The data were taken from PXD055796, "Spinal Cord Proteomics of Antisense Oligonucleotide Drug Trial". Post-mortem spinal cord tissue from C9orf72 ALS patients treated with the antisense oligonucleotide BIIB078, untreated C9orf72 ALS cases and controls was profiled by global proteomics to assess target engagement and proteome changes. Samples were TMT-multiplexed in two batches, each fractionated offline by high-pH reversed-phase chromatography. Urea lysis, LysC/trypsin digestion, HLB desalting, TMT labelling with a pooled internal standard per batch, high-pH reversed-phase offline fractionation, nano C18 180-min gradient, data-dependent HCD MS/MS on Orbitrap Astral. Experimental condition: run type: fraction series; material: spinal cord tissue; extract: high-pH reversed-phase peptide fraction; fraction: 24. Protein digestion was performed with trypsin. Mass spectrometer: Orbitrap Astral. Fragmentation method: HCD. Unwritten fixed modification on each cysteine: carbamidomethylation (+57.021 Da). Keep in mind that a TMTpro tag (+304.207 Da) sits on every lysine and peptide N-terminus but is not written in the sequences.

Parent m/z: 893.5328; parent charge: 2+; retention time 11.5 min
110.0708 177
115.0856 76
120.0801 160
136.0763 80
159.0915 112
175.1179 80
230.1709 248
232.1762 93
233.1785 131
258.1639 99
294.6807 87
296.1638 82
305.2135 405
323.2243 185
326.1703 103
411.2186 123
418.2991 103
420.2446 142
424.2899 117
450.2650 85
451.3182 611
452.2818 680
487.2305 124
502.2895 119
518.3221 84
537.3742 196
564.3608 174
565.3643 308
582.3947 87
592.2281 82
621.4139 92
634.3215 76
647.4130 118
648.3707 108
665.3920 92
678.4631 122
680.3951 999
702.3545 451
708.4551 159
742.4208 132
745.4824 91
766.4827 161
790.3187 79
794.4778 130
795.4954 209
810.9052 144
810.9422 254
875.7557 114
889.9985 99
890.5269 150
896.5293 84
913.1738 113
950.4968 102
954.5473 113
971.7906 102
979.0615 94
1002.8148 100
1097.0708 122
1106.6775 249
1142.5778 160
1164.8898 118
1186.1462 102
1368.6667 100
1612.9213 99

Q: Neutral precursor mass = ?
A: The value is 1785.051 Da, the product of (m/z − 1.00728) and 2.

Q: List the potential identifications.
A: FLDPITSSGIK
Reliability: 99%

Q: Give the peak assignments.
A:
120.0801 imm. F
305.2135 intact tag
326.1703 internal-LDP
424.2899 a(1)
451.3182 y(1)
452.2818 b(1)
537.3742 a(2)
565.3643 b(2)
621.4139 y(3)
680.3951 b(3)
708.4551 y(4)
795.4954 y(5)
890.5269 b(5)
896.5293 y(6)
1106.6775 y(8)

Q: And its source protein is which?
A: Lysophosphatidylserine lipase ABHD12 (ABHD12, Q8N2K0), residues 301 to 311.

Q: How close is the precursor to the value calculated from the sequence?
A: The mass error is -1.3 ppm, as the calculated m/z is 893.5339.

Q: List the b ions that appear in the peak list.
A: b1, b2, b3 and b5.